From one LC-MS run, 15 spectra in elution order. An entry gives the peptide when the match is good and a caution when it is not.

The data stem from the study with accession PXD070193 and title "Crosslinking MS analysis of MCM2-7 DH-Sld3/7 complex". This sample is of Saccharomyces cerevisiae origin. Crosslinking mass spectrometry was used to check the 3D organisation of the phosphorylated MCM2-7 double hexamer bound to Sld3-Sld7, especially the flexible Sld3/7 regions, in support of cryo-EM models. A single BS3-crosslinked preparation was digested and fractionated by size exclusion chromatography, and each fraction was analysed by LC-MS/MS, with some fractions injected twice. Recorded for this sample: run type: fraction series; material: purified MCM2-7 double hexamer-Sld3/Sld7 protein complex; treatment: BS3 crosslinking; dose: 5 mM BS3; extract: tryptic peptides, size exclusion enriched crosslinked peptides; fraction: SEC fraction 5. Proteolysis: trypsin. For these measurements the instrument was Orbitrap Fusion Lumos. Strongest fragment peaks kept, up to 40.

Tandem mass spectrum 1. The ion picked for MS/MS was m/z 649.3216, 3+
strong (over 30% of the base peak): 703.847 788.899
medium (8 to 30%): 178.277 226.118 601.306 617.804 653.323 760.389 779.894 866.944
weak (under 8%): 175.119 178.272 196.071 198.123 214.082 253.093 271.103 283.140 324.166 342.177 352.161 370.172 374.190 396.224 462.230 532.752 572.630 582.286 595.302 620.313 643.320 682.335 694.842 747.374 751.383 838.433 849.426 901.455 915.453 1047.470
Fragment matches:
175.119 y1
462.230 y4
747.374 y6
374.190 y6²⁺
532.752 y9²⁺
582.286 y10²⁺
617.804 y11²⁺
653.323 y12²⁺
703.847 y13²⁺
760.389 y14²⁺
788.899 y15²⁺
838.433 y16²⁺
866.944 y17²⁺
901.455 y18²⁺
601.306 y18³⁺
214.082 b3
271.103 b4
370.172 b5
1047.470 y9-NH3
694.842 y13-H2O²⁺
751.383 y14-H2O²⁺
779.894 y15-H2O²⁺
196.071 b3-H2O
253.093 b4-H2O
352.161 b5-H2O
342.177 a5
643.320 parent-H2O³⁺
226.118 internal-S[Dehydrated]GV
283.140 internal-S[Dehydrated]GVG
Candidates, best first:
- GSS[Dehydrated]GVGLTAAVTTDRETGER, 85%
- GS[Dehydrated]SGVGLTAAVTTDRETGER, 5%
These differ only in where the modification sits.
Modifications: dehydration on S3 | Monoisotopic mass: 1944.9501 Da | Explained intensity: 89% | Cleavages seen: 13 of 19 | Source protein: DNA replication licensing factor MCM3 (MCM3, P24279) | Species: Saccharomyces cerevisiae | Order taken from the database: G1-S2, T12-D14, R15-E16, T17-E19

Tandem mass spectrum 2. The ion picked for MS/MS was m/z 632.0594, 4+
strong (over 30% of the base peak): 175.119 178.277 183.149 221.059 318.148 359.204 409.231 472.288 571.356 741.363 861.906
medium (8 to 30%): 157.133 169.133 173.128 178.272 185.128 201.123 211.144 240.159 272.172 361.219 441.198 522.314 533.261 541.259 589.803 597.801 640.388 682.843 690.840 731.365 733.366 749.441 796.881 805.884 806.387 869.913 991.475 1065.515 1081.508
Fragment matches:
175.119 y1
640.388 y5
1081.508 y8
541.259 y8²⁺
597.801 y9²⁺
690.840 y10²⁺
741.363 y11²⁺
805.884 y12²⁺
869.913 y13²⁺
318.148 b3
796.881 y12-H2O²⁺
806.387 y12²⁺ M+1
Candidates, best first:
- M[Oxidation]GIPLSTAQETWLYM[Dioxidation]DHSIKR, 40%

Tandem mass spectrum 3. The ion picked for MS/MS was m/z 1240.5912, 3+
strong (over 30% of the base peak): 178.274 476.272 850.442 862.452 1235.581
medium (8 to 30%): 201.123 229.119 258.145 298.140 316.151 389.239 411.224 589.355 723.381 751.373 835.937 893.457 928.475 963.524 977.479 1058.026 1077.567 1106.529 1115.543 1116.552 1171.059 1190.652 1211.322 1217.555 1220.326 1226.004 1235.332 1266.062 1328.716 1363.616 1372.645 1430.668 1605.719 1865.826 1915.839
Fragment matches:
389.239 y3
476.272 y4
589.355 y5
862.452 y8
977.479 y9
1106.529 y10
1363.616 y12
1605.719 y14
229.119 b2
316.151 b3
751.373 b7
850.442 b8
963.524 b9
1077.567 b10
1190.652 b11
835.937 b16²⁺
928.475 b18²⁺
1058.026 b20²⁺
258.145 y2-H2O
1217.555 y11-H2O
298.140 b3-H2O
411.224 b4-H2O
201.123 a2
723.381 a7
Candidates, best first:
- DISIANHVINIHTGNANAMQNQQEEN[Deamidated]GSEISIEK, 99%
Modifications: deamidation on N26 | Monoisotopic mass: 3718.7493 Da | Explained intensity: 58% | Cleavages seen: 17 of 33 | Source protein: Minichromosome maintenance protein 5 (MCM5, P29496) | Species: Saccharomyces cerevisiae | Order taken from the database: D1-I2, I4-H7, H12-A16, N17-A18, M19-Q20, N21-Q22, Q23-E24, G27-E29, I32-K34

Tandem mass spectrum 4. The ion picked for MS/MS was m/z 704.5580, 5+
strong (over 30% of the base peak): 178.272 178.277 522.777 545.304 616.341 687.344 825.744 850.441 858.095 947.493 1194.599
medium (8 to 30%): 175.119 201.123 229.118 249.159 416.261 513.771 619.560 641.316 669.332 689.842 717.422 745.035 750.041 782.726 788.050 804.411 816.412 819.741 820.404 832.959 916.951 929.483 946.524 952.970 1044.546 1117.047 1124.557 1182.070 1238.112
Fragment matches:
175.119 y1
416.261 y3
545.304 y4
616.341 y5
850.441 y7
947.493 y8
1044.546 y9
522.777 y9²⁺
229.118 b2
1194.599 b11
1117.047 b19²⁺
745.035 b19³⁺
782.726 b20³⁺
1238.112 b21²⁺
825.744 b21³⁺
858.095 b22³⁺
929.483 y8-H2O
513.771 y9-H2O²⁺
201.123 a2
Candidates, best first:
- IDTELASHIVDLHM[Oxidation]K[Acetyl]RDEAIEPPFSAEQLR, 30%

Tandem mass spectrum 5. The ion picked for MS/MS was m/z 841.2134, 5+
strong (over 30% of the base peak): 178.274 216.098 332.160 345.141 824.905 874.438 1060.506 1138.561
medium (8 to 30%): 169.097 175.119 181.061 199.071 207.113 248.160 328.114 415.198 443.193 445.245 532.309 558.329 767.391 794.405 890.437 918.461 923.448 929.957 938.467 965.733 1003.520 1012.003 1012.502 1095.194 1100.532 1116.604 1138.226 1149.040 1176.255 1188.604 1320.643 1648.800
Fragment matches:
248.160 y2
532.309 y5
794.405 y7
923.448 y8
1060.506 y9
1188.604 y10
767.391 y13²⁺
1648.800 y14
824.905 y14²⁺
874.438 y15²⁺
938.467 y16²⁺
1012.003 y17²⁺
1149.040 y19²⁺
1100.532 y27³⁺
1138.226 y28³⁺
216.098 b2
345.141 b3
929.957 y16-NH3²⁺
199.071 b2-NH3
328.114 b3-NH3
169.097 internal-PA
332.160 internal-PAY
445.245 internal-PAYL
558.329 internal-PAYLI
1012.502 y17²⁺ M+1
1138.561 y28³⁺ M+1
Candidates, best first:
- SQEPAYLIIFRENTELNC[Carbamidomethyl]FQVDLTMKHEFDGQVTK via the M+1 peak, 95%
Modifications: carbamidomethylation on C18 | Monoisotopic mass: 4200.0296 Da | Explained intensity: 72% | Cleavages seen: 16 of 34 | Source protein: Mitochondrial morphogenesis protein SLD7 (SLD7, Q08457) | Species: Saccharomyces cerevisiae | Order taken from the database: S1-Q2, P4-L7, I9-L16, N17-C18, L23-M25, F29-D30, G31-V33, T34-K35

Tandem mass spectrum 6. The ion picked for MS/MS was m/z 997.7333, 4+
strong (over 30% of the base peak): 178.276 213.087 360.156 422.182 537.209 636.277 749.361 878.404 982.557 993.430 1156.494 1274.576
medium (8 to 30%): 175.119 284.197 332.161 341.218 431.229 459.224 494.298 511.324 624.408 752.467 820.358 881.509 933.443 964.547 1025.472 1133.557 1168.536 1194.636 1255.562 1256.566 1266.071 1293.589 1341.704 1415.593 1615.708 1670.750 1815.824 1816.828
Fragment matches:
175.119 y1
422.182 y3
537.209 y4
636.277 y5
749.361 y6
878.404 y7
993.430 y8
1156.494 y9
1255.562 y10
1415.593 y11
1615.708 y13
1815.824 y15
1025.472 y17²⁺
1168.536 y20²⁺
1274.576 y22²⁺
341.218 b3
511.324 b4
624.408 b5
752.467 b6
881.509 b7
982.557 b8
1194.636 b10
1341.704 b11
1266.071 y22-NH3²⁺
494.298 b4-NH3
964.547 b8-H2O
213.087 internal-PD
284.197 internal-IK[Acetyl]
360.156 internal-PDF
459.224 internal-PDFV
1256.566 y10 M+1
1816.828 y15 M+1
Candidates, best first:
- QVIK[Acetyl]LQETPDFVPDGQTPHSISLC[Carbamidomethyl]VYDELVDSC[Carbamidomethyl]R, 85%
Modifications: acetylation on K4, carbamidomethylation on C24 and carbamidomethylation on C33 | Monoisotopic mass: 3986.9030 Da | Explained intensity: 88% | Cleavages seen: 23 of 33 | Source protein: DNA replication licensing factor MCM4 (MCM4, P30665) | Species: Saccharomyces cerevisiae | Order taken from the database: Q1-I3, P9-D10, P13-D14, G15-T17, P18-H19, S20-I21, S22-L23, S32-C33

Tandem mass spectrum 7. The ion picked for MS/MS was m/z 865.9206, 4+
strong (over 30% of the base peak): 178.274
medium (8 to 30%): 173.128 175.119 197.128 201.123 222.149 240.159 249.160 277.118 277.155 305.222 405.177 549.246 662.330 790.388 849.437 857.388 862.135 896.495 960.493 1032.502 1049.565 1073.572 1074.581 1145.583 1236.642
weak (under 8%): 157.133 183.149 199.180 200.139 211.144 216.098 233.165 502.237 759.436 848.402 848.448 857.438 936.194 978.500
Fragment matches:
175.119 y1
549.246 y4
662.330 y5
790.388 y6
960.493 y7
1073.572 y8
1236.642 y9
1032.502 b8
1145.583 b9
199.180 a2
1074.581 y8 M+1
Candidates, best first:
- ILDEREEFINNTTDEELYYIK[Acetyl]QLNEMR, 40%

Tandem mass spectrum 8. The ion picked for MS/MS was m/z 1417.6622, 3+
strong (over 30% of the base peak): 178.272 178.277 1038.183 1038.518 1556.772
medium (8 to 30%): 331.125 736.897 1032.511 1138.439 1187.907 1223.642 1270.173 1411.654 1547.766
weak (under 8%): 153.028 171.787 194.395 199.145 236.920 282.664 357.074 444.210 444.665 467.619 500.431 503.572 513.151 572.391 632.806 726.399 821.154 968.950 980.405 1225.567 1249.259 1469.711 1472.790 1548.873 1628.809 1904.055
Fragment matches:
1472.790 y12
736.897 y12²⁺
1556.772 y27²⁺
331.125 b3
444.210 b4
1138.439 b10
1547.766 y27-H2O²⁺
1411.654 parent-NH3³⁺
Candidates, best first:
- SENLMDTTMDPPSSMNDALREVVEDETELFPPNLTRR via the M+1 peak, 60%

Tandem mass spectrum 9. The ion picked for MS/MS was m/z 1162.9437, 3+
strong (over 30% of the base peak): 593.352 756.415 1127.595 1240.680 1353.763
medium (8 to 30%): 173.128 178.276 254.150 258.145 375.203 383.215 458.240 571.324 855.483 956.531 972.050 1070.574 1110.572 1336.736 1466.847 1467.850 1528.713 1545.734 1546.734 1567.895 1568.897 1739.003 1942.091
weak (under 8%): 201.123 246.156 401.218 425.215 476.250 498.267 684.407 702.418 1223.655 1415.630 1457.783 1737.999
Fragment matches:
246.156 y2
383.215 y3
593.352 y5
756.415 y6
855.483 y7
956.531 y8
1070.574 y9
1127.595 y10
1240.680 y11
1353.763 y12
1466.847 y13
1567.895 y14
1737.999 y15
1942.091 y17
201.123 b2
258.145 b3
1545.734 b16
1110.572 y10-NH3
1223.655 y11-NH3
1336.736 y12-NH3
425.215 b6-H2O
1415.630 b15-NH3
1528.713 b16-NH3
173.128 a2
375.203 internal-GFK[Acetyl]
476.250 internal-GFK[Acetyl]T
1467.850 y13 M+1
1546.734 b16 M+1
1568.897 y14 M+1
1739.003 y15 M+1
Candidates, best first:
- SLGAGGMNQSNSNTLIGFK[Acetyl]TLILGNTVYPLHAR, 90%
Modifications: acetylation on K19 | Monoisotopic mass: 3485.8089 Da | Explained intensity: 85% | Cleavages seen: 16 of 32 | Source protein: DNA replication licensing factor MCM3 (MCM3, P24279) | Species: Saccharomyces cerevisiae | Order taken from the database: S1-L2, A4-I16, G17-F18, P29-L30, A32-R33

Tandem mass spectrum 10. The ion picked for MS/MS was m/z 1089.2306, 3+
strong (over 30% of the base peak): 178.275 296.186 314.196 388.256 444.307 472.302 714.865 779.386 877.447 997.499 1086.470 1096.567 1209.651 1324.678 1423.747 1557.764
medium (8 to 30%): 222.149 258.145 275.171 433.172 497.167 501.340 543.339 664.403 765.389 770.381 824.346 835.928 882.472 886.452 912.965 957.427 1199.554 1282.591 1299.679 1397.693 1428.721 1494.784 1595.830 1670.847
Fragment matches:
275.171 y2
912.965 b16²⁺
258.145 y2-NH3
Candidates, best first:
- LKASLQGDVQKYQAYMSNLESHSAILDQK, 50%

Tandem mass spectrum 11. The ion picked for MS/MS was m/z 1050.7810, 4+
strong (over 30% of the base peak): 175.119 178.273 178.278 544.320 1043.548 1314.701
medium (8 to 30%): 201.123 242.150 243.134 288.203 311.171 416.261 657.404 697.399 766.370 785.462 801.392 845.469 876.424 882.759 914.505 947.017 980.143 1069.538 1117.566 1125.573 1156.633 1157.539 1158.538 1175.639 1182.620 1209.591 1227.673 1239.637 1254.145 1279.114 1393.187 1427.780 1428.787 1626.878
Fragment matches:
175.119 y1
288.203 y2
416.261 y3
544.320 y4
657.404 y5
785.462 y6
914.505 y7
1043.548 y8
1156.633 y9
1227.673 y10
1314.701 y11
1427.780 y12
1626.878 y14
311.171 b3-H3PO4
201.123 internal-SL
242.150 internal-QL
243.134 internal-LE
1428.787 y12 M+1
Candidates, best first:
- QS[Phospho]LEASLAETEGRYC[Carbamidomethyl]VQLSQIQAQISALEEQLQQIR via the M+2 peak, 40%
- QSLEAS[Phospho]LAETEGRYC[Carbamidomethyl]VQLSQIQAQISALEEQLQQIR via the M+2 peak, 25%
- QSLEASLAETEGRYC[Carbamidomethyl]VQLS[Phospho]QIQAQISALEEQLQQIR via the M+2 peak, 15%
These differ only in where the modification sits.

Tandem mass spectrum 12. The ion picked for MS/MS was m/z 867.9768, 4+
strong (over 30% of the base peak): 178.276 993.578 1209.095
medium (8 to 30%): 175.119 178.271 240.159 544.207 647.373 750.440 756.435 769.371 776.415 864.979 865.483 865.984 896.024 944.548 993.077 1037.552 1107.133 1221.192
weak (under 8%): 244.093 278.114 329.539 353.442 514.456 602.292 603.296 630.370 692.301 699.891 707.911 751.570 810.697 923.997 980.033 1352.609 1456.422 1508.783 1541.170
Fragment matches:
750.440 y6
896.024 y15²⁺
944.548 y16²⁺
993.077 y17²⁺
1107.133 y19²⁺
278.114 b2
602.292 b5
603.296 b5 M+1
993.578 y17²⁺ M+1
Candidates, best first:
- YNPNLPVTENIDLPPPLLSRFDLVYLVLDK via the M+1 peak, 55%

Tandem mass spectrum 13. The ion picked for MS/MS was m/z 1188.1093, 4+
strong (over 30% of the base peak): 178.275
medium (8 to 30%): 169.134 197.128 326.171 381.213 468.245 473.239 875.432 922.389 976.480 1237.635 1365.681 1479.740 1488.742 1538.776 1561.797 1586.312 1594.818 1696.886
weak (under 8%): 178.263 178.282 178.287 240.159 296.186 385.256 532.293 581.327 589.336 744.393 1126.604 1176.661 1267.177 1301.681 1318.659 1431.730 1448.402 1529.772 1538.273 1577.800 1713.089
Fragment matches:
381.213 y3
468.245 y4
581.327 y5
744.393 y6
875.432 y7
976.480 y8
1365.681 y11
1561.797 y13
326.171 internal-PVE
473.239 internal-PVEF
Candidates, best first:
- NDRELAKHLTNLYLEDKPEHISQDDVLPVEFLTMYISYAK via the M+1 peak, 35%
- NDRELAKHLTN[Deamidated]LYLEDKPEHISQDDVLPVEFLTMYISYAK, 10%
- N[Deamidated]DRELAKHLTNLYLEDKPEHISQDDVLPVEFLTMYISYAK, 10%
The extra dalton could be deamidation or an isotope peak.

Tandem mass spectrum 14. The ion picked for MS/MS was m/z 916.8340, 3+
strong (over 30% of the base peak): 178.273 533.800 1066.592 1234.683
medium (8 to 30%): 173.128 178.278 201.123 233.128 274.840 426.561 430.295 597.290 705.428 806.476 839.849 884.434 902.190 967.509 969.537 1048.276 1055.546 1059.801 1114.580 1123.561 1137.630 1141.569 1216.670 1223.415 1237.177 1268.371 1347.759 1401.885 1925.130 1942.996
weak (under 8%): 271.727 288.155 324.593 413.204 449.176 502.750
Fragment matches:
705.428 y6
806.476 y7
969.537 y8
1066.592 y9
533.800 y9²⁺
1137.630 y10
1234.683 y11
1347.759 y12
201.123 b2
288.155 b3
884.434 b9
1141.569 b12
1216.670 y11-H2O
1123.561 b12-H2O
173.128 a2
597.290 internal-PGDIVD
Candidates, best first:
- SLSPGDIVDVTGIFLPAPYTGFK[Acetyl]ALK, 35%

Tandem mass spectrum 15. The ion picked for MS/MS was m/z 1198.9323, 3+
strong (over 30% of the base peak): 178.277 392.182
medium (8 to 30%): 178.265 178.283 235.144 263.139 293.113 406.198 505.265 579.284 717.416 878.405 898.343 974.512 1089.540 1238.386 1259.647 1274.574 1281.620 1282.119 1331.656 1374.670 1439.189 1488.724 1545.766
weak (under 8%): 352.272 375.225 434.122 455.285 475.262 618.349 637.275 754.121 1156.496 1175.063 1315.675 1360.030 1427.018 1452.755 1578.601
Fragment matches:
375.225 y3
974.512 y8
1089.540 y9
1259.647 y11
1175.063 y20²⁺
1281.620 y22²⁺
1374.670 y24²⁺
1488.724 y26²⁺
263.139 b2
392.182 b3
505.265 b4
618.349 b5
717.416 b6
1439.189 b25²⁺
235.144 a2
293.113 internal-YE
406.198 internal-YEI
455.285 internal-EIIV
1282.119 y22²⁺ M+1
Candidates, best first:
- VYEIIVESVVNEVREDFENAGIDEQTLQDLK via the M+1 peak, 90%
Modifications: none | Monoisotopic mass: 3592.7785 Da | Explained intensity: 51% | Cleavages seen: 13 of 30 | Source protein: Transcription initiation factor IIA large subunit (TOA1, P32773) | Species: Saccharomyces cerevisiae | Order taken from the database: V1-Y2, S8-V9, V10-N11, E12-A20, G21-I22, E24-Q25, T26-Q28, D29-K31